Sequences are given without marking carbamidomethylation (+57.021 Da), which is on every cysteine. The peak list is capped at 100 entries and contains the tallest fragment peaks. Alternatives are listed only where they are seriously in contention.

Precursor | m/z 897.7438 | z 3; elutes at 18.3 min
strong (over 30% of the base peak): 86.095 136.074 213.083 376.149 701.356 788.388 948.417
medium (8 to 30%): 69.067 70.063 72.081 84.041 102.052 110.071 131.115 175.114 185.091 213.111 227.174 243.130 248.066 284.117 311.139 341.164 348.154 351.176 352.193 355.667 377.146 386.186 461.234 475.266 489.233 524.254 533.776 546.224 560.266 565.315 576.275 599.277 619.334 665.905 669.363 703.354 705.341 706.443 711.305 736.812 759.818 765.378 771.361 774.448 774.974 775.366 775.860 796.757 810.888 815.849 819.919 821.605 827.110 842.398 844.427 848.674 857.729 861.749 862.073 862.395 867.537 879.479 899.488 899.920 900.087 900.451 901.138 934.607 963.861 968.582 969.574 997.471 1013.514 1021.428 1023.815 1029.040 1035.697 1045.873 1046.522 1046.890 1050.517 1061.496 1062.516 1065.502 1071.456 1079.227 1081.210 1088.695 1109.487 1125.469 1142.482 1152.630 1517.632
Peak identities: 475.266 (y4), 701.356 (y6 +PE), 351.176 (y6++), 788.388 (y7 +S), 948.417 (y8 +C), 1061.496 (y9 +L), 775.366 (y13++), 810.888 (y14++ +A), 311.139 (b2 +YF), 711.305 (b6), 1071.456 (b9 +TCV), 1142.482 (b10 +A), 1517.632 (b13 +PDY), 771.361 (y7-NH3), 386.186 (y7-NH3++), 1125.469 (b10-NH3), 376.149 (internal-PDY), 489.233 (internal-PDYI), 70.063 (immonium P), 72.081 (immonium V), 86.095 (immonium L/I), 136.074 (immonium Y)
Candidate peptides:
* YFNTGQTCVAPDYILCSPETQAR (highly likely)
Elemental formula: C116H175N31O39S2
Intensity explained: 40%
Bonds covered: 10 of 22
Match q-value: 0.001

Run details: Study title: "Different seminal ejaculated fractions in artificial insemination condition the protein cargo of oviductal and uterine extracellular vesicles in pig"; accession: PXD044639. Material from Sus scrofa domesticus was analysed. Sample conditions: strain: Large White x Landrace crossbred sows; time: day 6 after onset of estrus or insemination; method: Agilent 6550 Q-TOF, reversed-phase C18, positive ESI, auto MS/MS. Digestion enzyme: trypsin. Peptide fragmentation: CID.